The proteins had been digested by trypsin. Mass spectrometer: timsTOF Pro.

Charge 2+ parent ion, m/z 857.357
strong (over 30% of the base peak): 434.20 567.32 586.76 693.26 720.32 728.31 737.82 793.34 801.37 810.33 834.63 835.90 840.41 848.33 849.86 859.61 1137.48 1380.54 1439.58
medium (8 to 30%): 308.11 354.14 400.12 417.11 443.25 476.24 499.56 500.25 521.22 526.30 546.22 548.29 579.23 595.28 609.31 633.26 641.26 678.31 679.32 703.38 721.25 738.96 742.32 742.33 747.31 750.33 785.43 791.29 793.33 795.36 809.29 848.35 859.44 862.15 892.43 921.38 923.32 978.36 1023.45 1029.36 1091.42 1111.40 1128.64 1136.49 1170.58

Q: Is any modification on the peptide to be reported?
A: Negative.

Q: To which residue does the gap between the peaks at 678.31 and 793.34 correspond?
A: Taking the difference yields 115.03, in agreement with aspartate (D), residue mass 115.03.

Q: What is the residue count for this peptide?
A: 15 residues in total.

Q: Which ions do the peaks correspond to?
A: y4 (434.20), y6 +ML (678.31), y7 +D (793.34), y8 +V (892.43), y10 +DE (1136.49), y11^2 +E (633.26), y12 +D (1380.54), b6 (693.26), b8 +EV (921.38), precursor-H2O^2 (848.35)

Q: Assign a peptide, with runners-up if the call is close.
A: IYGDEDEVDMLSDGR (confidence 0.99)

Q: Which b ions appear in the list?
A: b6 and b8.